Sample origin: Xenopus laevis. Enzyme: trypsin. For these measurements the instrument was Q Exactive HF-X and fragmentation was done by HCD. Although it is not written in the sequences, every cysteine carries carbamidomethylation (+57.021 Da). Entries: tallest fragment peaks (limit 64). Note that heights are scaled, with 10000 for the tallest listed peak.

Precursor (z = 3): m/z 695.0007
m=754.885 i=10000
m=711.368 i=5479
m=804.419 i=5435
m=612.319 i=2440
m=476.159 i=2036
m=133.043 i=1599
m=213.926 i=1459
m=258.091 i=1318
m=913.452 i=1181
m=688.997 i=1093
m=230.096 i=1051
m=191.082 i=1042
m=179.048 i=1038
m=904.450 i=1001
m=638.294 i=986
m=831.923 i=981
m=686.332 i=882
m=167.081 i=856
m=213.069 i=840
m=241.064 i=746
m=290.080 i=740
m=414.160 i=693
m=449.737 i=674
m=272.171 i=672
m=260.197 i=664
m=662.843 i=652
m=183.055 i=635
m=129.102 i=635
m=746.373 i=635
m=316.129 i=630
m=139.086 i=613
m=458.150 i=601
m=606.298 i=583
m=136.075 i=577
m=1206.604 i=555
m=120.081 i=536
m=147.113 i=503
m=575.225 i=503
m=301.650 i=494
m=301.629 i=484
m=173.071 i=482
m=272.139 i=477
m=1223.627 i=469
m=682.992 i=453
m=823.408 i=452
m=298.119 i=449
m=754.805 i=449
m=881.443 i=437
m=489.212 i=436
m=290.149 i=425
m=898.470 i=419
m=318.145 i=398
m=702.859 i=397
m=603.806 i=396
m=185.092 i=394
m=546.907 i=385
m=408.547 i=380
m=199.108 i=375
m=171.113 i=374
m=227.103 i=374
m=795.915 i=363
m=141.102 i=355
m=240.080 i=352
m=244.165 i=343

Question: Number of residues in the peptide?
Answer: Peptide length = 17 residues.

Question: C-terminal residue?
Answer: Arginine [R].

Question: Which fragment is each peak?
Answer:
754.885: y13^2
711.368: y12^2
804.419: y14^2
612.319: y10^2
476.159: b3
133.043: a1
258.091: b2
913.452: y15^2
688.997: precursor-H2O^3
230.096: a2
904.450: y15-H2O^2
167.081: SP-H2O internal
449.737: y7^2
272.171: y2
662.843: y11^2
746.373: y13-NH3^2
316.129: PW[+31.9898] internal
458.150: b3-H2O
1206.604: y10-NH3
575.225: b4
1223.627: y10
881.443: y7-NH3
290.149: W[+31.9898]V-CO internal
898.470: y7
318.145: W[+31.9898]V internal
702.859: y12-NH3^2
603.806: y10-NH3^2
185.092: SP internal
199.108: PT internal
171.113: PT-CO internal
240.080: b2-H2O

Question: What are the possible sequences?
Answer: CPW[+31.9898]VSPTPVENCPVRPR - probable, 90%

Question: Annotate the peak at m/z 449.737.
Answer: Assignment for m/z 449.737: y7^2, i.e. the last 7 residues (NCPVRPR), charge 2+.

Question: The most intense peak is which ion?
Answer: The peak at m/z 754.885 comes from y13^2, that is, the last 13 residues (SPTPVENCPVRPR), charge 2+.

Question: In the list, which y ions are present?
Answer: y2, y7, y10, y11, y12, y13, y14 and y15.

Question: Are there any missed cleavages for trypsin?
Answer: No site was missed.